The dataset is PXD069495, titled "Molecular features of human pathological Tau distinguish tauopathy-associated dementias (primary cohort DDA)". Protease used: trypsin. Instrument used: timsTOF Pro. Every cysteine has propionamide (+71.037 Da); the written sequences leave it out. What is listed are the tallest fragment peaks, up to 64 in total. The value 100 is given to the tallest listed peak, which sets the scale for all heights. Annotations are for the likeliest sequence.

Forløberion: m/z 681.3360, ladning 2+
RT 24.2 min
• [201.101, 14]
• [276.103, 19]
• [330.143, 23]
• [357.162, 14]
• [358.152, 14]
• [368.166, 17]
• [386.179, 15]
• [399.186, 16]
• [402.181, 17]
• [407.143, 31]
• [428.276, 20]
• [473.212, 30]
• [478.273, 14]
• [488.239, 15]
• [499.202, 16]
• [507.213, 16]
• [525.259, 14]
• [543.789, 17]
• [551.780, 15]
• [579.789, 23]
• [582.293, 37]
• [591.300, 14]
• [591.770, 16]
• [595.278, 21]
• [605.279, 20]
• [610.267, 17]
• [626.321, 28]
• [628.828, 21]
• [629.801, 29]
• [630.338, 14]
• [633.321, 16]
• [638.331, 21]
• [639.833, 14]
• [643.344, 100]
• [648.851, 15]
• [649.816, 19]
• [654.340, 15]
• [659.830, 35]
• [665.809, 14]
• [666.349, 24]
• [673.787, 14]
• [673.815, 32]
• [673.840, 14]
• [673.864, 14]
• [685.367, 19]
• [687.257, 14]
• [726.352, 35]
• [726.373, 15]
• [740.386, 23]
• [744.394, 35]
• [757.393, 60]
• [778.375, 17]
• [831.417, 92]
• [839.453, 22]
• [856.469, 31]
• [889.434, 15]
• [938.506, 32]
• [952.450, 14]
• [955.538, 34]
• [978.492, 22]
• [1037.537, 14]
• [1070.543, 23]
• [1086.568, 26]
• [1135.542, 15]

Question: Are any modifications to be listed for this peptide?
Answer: No, there is none to report.

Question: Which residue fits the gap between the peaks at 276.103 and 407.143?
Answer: A gap of 131.040 fits methionine (M), residue mass 131.040.

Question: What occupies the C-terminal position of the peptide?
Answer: Arginine (R)

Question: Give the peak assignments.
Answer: 428.276 [y3] | 757.393 [y6] | 856.469 [y7] | 955.538 [y8] | 478.273 [y8^2+] | 1086.568 [y9] | 543.789 [y9^2+] | 276.103 [b2] | 407.143 [b3] | 605.279 [b5] | 839.453 [y7-NH3] | 938.506 [y8-NH3]

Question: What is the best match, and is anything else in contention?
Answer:
#1 TCMVVAEERPR (prob. 99%)

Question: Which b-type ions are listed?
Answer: b2, b3 and b5.

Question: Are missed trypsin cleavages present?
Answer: It has none.